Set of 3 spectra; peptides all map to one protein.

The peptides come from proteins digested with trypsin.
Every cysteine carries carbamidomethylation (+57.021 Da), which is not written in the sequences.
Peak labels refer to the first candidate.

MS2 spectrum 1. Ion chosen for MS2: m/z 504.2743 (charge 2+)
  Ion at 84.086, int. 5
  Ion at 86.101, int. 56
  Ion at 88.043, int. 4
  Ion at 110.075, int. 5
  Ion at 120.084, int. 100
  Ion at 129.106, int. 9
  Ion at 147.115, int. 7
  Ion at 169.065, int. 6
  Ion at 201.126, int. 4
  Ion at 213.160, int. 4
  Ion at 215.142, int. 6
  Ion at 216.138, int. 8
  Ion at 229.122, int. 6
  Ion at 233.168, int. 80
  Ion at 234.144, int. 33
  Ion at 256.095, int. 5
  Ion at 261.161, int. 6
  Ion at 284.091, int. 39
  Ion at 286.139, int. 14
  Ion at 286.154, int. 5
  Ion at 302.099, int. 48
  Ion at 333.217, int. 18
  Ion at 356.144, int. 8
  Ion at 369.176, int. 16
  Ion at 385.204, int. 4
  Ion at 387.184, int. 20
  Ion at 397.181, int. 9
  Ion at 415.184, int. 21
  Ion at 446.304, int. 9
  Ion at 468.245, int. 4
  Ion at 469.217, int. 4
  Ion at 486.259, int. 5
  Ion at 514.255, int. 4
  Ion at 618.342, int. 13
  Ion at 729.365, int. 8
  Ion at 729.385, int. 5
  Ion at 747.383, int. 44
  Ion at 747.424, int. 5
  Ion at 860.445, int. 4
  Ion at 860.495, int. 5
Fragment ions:
  120.084 immonium F
  147.115 y(1)
  215.142 y(4)-NH3 2+
  216.138 y(2)-H2O
  233.168 a(2)
  234.144 y(2)
  261.161 b(2)
  284.091 int(EGD-H2O)
  302.099 int(EGD)
  333.217 y(3)
  415.184 int(IEGD)
  446.304 y(4)
  618.342 y(6)
  729.385 y(7)-H2O
  747.383 y(7)
  860.495 y(8)
Peptide: FIEGDLVSK
Chance of being right: 99%

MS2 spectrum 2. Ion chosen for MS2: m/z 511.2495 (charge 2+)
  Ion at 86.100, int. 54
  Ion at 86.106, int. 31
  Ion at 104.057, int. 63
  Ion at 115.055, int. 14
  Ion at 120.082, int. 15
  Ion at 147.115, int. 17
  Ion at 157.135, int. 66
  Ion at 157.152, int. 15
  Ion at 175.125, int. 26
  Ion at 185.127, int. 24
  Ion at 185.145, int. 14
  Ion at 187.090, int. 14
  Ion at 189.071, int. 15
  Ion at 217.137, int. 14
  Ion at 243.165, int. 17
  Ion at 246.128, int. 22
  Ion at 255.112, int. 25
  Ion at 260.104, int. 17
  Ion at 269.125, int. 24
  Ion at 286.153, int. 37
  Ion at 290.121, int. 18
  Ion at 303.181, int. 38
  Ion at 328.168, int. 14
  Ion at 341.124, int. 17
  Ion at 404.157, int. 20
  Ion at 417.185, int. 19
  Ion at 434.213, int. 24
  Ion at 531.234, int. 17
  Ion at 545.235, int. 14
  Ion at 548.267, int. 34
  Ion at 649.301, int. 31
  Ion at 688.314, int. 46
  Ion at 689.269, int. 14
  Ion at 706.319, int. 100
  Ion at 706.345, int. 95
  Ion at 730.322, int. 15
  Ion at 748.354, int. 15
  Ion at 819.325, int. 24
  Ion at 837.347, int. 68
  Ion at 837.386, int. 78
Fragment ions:
  157.135 a(2)
  185.127 b(2)
  260.104 int(MQ)
  286.153 y(2)-NH3
  303.181 y(2)
  404.157 int(MGTN)
  417.185 y(3)-NH3
  434.213 y(3)
  531.234 y(4)-NH3
  548.267 y(4)
  649.301 y(5)
  688.314 y(6)-H2O
  706.319 y(6)
  837.386 y(7)
Peptide: ALMGTNMQR
Chance of being right: 99%

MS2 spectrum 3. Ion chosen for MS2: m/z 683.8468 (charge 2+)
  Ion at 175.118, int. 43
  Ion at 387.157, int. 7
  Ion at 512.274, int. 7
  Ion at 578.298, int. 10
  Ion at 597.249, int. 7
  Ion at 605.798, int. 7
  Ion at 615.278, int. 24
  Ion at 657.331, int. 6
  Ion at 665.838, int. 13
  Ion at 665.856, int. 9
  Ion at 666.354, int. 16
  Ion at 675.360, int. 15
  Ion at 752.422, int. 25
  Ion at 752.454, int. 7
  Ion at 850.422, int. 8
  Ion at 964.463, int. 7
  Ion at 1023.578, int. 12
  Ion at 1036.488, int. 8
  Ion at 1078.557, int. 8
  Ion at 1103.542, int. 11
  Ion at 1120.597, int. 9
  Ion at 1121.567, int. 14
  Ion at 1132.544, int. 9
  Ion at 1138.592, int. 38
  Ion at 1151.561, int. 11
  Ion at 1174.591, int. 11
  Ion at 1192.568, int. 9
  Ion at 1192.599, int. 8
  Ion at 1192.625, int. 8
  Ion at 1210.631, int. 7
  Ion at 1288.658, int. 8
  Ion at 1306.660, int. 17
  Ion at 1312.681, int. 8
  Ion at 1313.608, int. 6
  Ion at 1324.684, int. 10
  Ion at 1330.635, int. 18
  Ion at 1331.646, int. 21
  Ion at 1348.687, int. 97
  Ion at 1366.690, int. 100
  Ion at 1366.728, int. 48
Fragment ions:
  175.118 y(1)
  387.157 int(DDR)
  512.274 y(8) 2+
  597.249 b(5)-H2O
  615.278 b(5)
  752.422 y(6)
  850.422 y(7)-NH3
  1036.488 b(9)
  1121.567 y(9)-NH3
  1138.592 y(9)
  1174.591 b(10)-H2O
  1192.568 b(10)
  1366.690 precursor
Peptide: IDDRDHLGNRR
Chance of being right: 99%

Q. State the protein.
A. Bifunctional DNA-directed RNA polymerase subunit beta-beta' (rpoBC, O25806, Helicobacter pylori).